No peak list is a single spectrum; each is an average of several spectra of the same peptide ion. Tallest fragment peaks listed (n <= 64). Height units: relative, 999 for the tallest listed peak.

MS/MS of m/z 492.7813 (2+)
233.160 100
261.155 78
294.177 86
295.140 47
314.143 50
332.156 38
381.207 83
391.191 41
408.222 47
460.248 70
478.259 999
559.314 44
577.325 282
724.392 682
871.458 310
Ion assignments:
  294.177 y2
  381.207 y3
  478.259 y4
  577.325 y5
  724.392 y6
  871.458 y7
  261.155 b2
  408.222 b3
  460.248 y4-H2O
  559.314 y5-H2O
  233.160 a2
  295.140 internal-FF
  314.143 internal-PSF-H2O
  332.156 internal-PSF
ID: LFFVPSFK, probability 99%
Chemical formula: C52H73N9O10 | Monoisotopic mass: 983.5480 Da | Bond coverage: 6 of 7 | Order not fixed by the main ion series: F7-K8

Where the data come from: Source species: Zea mays. These are CID spectra.